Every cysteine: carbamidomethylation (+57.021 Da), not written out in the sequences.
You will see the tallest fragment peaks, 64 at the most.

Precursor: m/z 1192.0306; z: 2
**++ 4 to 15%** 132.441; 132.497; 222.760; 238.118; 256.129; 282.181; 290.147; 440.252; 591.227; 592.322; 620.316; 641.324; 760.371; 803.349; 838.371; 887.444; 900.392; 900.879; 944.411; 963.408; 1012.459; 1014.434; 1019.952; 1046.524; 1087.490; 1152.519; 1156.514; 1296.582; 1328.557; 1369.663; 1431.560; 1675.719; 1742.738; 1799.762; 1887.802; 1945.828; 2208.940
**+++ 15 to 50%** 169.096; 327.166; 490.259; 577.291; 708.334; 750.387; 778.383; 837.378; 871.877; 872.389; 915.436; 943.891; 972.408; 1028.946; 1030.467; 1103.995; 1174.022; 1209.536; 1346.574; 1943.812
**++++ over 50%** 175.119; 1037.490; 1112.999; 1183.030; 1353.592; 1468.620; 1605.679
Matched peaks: 169.10 [internal PA]; 175.12 [y1]; 238.12 [b3-18]; 256.13 [b3]; 282.18 [internal PAL]; 290.15 [y2]; 327.17 [b4]; 440.25 [b5]; 490.26 [y4]; 577.29 [y5]; 641.32 [b8]; 708.33 [y6]; 750.39 [a9]; 760.37 [b9-18]; 778.38 [b9]; 803.35 [y15^2]; 837.38 [y7]; 838.37 [b18^2]; 871.88 [y16^2]; 887.44 [a10]; 900.39 [y17^2]; 915.44 [b10]; 943.89 [y18^2]; 963.41 [y19-18^2]; 972.41 [y19^2]; 1012.46 [b11-18]; 1019.95 [y20-18^2]; 1028.95 [y20^2]; 1030.47 [b11]; 1037.49 [y9]; 1087.49 [b12]; 1104.00 [y22-18^2]; 1113.00 [y22^2]; 1152.52 [y10]; 1156.51 [y23^2]; 1183.03 [prec-18^2]; 1209.54 [y11]; 1296.58 [y12]; 1328.56 [b15-18]; 1346.57 [b15]; 1353.59 [y13]; 1468.62 [y14]; 1605.68 [y15]; 1675.72 [b18]; 1742.74 [y16]; 1799.76 [y17]; 1943.81 [y19]; 2208.94 [b23]
Rank 1: ASPALGSGHHDGSGDSLEMSSLDR, 99%
PTMs: none
Formula: C95H151N31O39S
Calculated mass: 2382.0506 Da
Error: -1.7 ppm
Share of listed intensity explained: 88%
Backbone bonds with an ion: 21 of 23
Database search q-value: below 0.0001
Measured neutral mass: 2382.047 Da
Order taken from the database: S16-L17, S21-L22

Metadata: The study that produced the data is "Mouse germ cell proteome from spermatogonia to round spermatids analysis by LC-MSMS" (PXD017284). The biological material was derived from Mus musculus. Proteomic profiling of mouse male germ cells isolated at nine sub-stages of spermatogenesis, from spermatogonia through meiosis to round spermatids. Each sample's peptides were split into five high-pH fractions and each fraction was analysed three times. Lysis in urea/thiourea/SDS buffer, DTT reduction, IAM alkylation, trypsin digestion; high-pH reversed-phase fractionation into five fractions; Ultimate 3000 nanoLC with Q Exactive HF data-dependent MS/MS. Recorded for this sample: material: male germ cells; time: round spermatids; fraction: fraction 1. Proteins were proteolysed with trypsin. The mass spectrometer used was Q Exactive HF, with HCD as the fragmentation method.